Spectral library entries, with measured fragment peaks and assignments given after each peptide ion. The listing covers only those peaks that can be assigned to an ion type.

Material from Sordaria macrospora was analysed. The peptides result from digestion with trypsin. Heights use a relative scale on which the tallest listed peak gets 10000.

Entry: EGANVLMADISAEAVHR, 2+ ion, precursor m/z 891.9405
[175.119,1081] y1
[186.087,425] AN internal
[186.123,352] NV-CO internal
[214.119,344] NV internal
[243.108,426] GAN internal
[258.109,263] b3
[312.181,668] y2
[342.176,497] GANV internal
[354.141,1087] b4-H2O
[355.124,418] b4-NH3
[372.152,969] b4
[443.226,812] a5
[453.209,2783] b5-H2O
[454.193,1243] b5-NH3
[471.220,1555] b5
[482.284,878] y4
[556.306,201] a6
[566.294,707] b6-H2O
[567.280,578] b6-NH3
[584.303,579] b6
[611.321,423] y5
[682.363,870] y6
[697.334,345] b7-H2O
[698.318,392] b7-NH3
[715.342,406] b7
[769.394,2917] y7
[882.479,3181] y8
[901.406,253] b9
[997.504,4041] y9
[1068.542,7754] y10
[1199.585,10000] y11
[1312.665,8491] y12
[1411.735,1119] y13
Assignment confidence: confident, 99%

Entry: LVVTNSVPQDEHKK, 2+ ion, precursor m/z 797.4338
[129.103,532] y1-H2O
[147.113,253] y1
[185.165,2795] a2
[199.143,138] VV internal
[201.124,601] VT internal
[213.159,4326] b2
[216.097,244] TN internal
[226.118,130] PQ internal
[267.107,139] EH internal
[275.208,345] y2
[285.119,462] TNS-H2O internal
[300.190,193] VVT internal
[303.130,282] TNS internal
[312.228,941] b3
[395.266,166] b4-H2O
[402.196,454] VTNS internal
[412.266,830] y3
[441.228,125] y7^2
[470.184,151] PQDE internal
[541.311,765] y4
[596.336,457] b6-H2O
[597.329,507] b6-NH3
[607.244,483] PQDEH internal
[614.347,522] b6
[641.812,129] y11^2
[656.335,207] y5
[691.354,126] y12^2
[695.408,171] b7-H2O
[696.400,158] b7-NH3
[735.343,1394] PQDEHK internal
[863.427,648] y7-H2O
[881.446,10000] y7
[980.522,736] y8
[1067.544,1209] y9
[1164.586,145] b11-H2O
[1165.568,159] b11-NH3
[1181.582,598] y10
[1182.601,1588] b11
[1265.612,204] y11-NH3
[1282.648,694] y11
Assignment confidence: confident, 99%

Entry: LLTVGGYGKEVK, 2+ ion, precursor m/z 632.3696
[129.103,1838] y1-H2O
[130.085,505] y1-NH3
[136.075,450] imm. Y
[147.113,1312] y1
[173.128,2285] TV-CO internal
[197.127,222] LT-H2O internal
[199.180,6154] a2
[201.122,902] TV internal
[215.137,434] LT internal
[227.175,3571] b2
[246.179,1073] y2
[310.211,2465] b3-H2O
[328.222,2116] b3
[375.218,377] y3
[409.275,241] b4-H2O
[468.754,594] y9^2
[503.311,318] y4
[519.287,2153] y10^2
[560.332,603] y5
[575.816,1246] y11^2
[623.359,549] p-H2O^2
[837.447,10000] y8
[936.515,3899] y9
[1037.561,6305] y10
Assignment confidence: confident, 99%

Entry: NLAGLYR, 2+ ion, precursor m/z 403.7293
[86.097,3811] imm. L/I
[87.055,509] a1
[112.087,118] imm. R-NH3
[136.075,638] imm. Y
[158.092,199] y1-NH3
[175.118,1130] y1
[200.139,10000] a2
[211.107,582] b2-NH3
[228.134,2111] b2
[242.148,381] LAG internal
[281.162,137] b3-H2O
[282.144,267] b3-NH3
[299.170,578] b3
[321.154,964] y2-NH3
[338.181,1083] y2
[451.262,238] y3
[508.287,4724] y4
[562.301,251] y5-NH3
[579.324,8423] y5
Assignment confidence: confident, 99%

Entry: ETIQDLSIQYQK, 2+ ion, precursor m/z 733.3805
[101.070,1342] imm. Q
[129.102,1130] y1-H2O
[130.086,899] y1-NH3
[136.075,739] imm. Y
[147.113,1750] y1
[187.144,1454] TI-CO internal
[201.123,614] LS internal
[203.102,1243] a2
[213.086,4617] b2-H2O
[215.139,545] TI internal
[231.097,2910] b2
[242.149,2505] IQ internal
[244.092,2095] QD internal
[257.160,801] y2-H2O
[258.145,1338] y2-NH3
[275.170,1279] y2
[292.129,1313] QY internal
[326.170,3643] b3-H2O
[329.182,1085] SIQ internal
[343.198,898] TIQ internal
[344.182,360] b3
[357.176,2499] IQD internal
[438.235,4458] y3
[444.208,282] QDLS internal
[454.228,531] b4-H2O
[492.242,287] SIQY internal
[548.281,1234] y4-H2O
[549.267,2109] y4-NH3
[552.782,1365] y9-H2O^2
[566.293,3948] y4
[569.257,2389] b5-H2O
[587.266,290] b5
[679.375,2688] y5
[682.340,367] b6-H2O
[766.409,7402] y6
[879.493,5352] y7
[977.492,355] y8-NH3
[994.522,10000] y8
[1104.563,870] y9-H2O
[1105.551,4197] y9-NH3
[1122.581,4993] y9
[1235.659,1230] y10
Assignment confidence: confident, 99%